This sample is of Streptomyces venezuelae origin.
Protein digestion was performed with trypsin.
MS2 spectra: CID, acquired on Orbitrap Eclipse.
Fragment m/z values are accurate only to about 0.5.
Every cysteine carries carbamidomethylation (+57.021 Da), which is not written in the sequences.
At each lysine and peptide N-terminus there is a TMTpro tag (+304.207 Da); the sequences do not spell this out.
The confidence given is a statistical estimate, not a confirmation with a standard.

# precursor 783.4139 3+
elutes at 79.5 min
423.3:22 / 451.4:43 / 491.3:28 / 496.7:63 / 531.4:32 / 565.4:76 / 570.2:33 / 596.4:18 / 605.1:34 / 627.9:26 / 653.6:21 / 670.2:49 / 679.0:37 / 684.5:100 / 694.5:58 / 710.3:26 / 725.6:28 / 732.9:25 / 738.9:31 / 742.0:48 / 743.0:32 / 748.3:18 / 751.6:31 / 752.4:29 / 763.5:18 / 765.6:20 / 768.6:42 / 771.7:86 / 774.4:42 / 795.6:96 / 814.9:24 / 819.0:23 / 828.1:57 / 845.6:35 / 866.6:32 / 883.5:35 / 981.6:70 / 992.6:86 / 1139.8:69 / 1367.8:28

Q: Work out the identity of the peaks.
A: 451.4 -> y1 +K, 565.4 -> y2 +N, 694.5 -> y3 +E, 795.6 -> y4 +T, 866.6 -> y5 +A, 981.6 -> y6 +D, 491.3 -> y6(2+), 605.1 -> y8(2+) +DL, 679.0 -> y9(2+) +F, 531.4 -> b2 +LI, 774.4 -> b4 +DQ, 845.6 -> b5 +A, 423.3 -> b5(2+), 992.6 -> b6 +M(ox), 1139.8 -> b7 +F, 627.9 -> b8(2+) +D, 1367.8 -> b9 +L, 684.5 -> b9(2+), 742.0 -> b10(2+) +D, 828.1 -> b12(2+) +AT, 596.4 -> y8-H2O(2+), 732.9 -> b10-H2O(2+), 768.6 -> b11-H2O(2+), 819.0 -> b12-H2O(2+), 883.5 -> b13-H2O(2+)

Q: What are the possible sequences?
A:
  LIDQAM(ox)FDLDATENK | high

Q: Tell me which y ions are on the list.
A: y1, y2, y3, y4, y5, y6, y8 and y9.

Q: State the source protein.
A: Enolase (eno, A0A5P2AUT9), residues 91 to 105.

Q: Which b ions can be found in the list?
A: b2, b4, b5, b6, b7, b8, b9, b10 and b12.